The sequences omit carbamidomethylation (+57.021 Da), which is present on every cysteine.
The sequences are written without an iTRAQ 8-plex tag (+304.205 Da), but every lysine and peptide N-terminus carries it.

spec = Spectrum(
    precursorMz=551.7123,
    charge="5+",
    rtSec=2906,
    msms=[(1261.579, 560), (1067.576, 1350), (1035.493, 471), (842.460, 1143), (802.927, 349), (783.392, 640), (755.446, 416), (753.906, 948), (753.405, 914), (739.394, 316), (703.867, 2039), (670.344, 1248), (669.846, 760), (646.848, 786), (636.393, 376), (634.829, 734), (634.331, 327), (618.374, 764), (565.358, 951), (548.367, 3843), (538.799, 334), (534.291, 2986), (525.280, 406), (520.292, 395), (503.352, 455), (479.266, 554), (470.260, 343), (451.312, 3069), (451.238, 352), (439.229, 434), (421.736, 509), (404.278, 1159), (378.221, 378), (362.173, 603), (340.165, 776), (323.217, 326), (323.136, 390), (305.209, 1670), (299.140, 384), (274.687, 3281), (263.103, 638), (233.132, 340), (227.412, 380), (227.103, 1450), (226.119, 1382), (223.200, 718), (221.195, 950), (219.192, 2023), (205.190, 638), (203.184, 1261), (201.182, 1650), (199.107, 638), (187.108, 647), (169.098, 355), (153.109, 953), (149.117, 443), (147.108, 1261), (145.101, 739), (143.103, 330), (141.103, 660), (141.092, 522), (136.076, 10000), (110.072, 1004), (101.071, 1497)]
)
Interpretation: VVN[Deamidated]HSPQPQNVVFDVQIPK
Confidence: 0.99
Chemical formula: C111[13C]14H200N32[15N]2O35
Monoisotopic mass: 2753.5326 Da
Bond coverage: 13 of 18
Observed mass: 2753.525 Da
Order not fixed by the main ion series: P8-Q9, F13-I17
Fragment annotation: 101.07 = imm Q; 110.07 = imm H; 274.69 = y2++; 305.21 = cleaved tag; 378.22 = b4++; 404.28 = b1+; 421.74 = b5++; 439.23 = int(PQNV); 451.31 = y1+; 470.26 = b6++; 503.35 = b2+; 525.28 = b7-H2O++; 534.29 = b7++; 548.37 = y2+; 618.37 = b3+; 646.85 = b9++; 703.87 = b10++; 753.41 = b11++; 753.91 = b11++ M+1; 755.45 = b4+; 802.93 = b12++; 842.46 = b5+; 1067.58 = b7+

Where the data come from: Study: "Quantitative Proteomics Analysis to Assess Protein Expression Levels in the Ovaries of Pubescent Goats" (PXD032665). The sample originates from Capra hircus. The sample: strain: Anhui white goat; material: ovary; itraq mix: prepubertal and pubertal ovaries. Proteins were proteolysed with trypsin. Instrument for these spectra: Q Exactive HF.